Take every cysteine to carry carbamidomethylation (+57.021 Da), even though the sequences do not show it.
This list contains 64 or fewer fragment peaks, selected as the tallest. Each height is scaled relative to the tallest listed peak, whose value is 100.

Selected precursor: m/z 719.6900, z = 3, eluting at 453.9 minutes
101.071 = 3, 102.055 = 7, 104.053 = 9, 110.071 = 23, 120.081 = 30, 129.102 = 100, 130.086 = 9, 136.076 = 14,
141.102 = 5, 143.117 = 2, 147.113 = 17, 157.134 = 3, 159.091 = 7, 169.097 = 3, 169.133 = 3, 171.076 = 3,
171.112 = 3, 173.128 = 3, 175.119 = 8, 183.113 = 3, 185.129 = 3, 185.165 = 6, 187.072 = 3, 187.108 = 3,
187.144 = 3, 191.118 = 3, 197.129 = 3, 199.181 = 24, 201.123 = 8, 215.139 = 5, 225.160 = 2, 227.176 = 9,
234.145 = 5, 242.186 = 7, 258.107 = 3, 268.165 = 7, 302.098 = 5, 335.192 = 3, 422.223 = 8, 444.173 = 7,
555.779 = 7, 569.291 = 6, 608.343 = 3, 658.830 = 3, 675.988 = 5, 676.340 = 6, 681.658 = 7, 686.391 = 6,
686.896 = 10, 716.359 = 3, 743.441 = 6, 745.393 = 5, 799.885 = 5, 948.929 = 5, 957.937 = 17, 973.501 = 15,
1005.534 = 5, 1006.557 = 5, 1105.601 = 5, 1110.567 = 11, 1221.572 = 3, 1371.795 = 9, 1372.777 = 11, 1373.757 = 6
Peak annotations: {"y1": 147.11, "y2": 234.15, "y3": 335.19, "y4": 422.22, "y5": 569.29, "y6": 716.36, "y9": 973.50, "y10++": 555.78, "y17++": 957.94, "y18+++": 681.66, "b2": 242.19, "y1-H2O": 129.10, "y1-NH3": 130.09, "y17-H2O++": 948.93, "b2-NH3": 225.16, "b3-H2O++": 141.10, "imm. Q": 101.07, "imm. E": 102.06, "imm. M": 104.05, "imm. H": 110.07, "imm. F": 120.08}
Top candidate: LKGEMMDLQHGSLFFSTSK as its M+1 isotope
Confidence in the match: probable, 90%
Mods: none
Bond coverage: 10 of 18
Taxon: Homo sapiens
Neutral mass: 2156.048 Da (M+1 peak)

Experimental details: The analysed material came from Homo sapiens. Conditions of this sample: material: ejaculated spermatozoa. Cleavage enzyme: trypsin. The fragments were produced by HCD.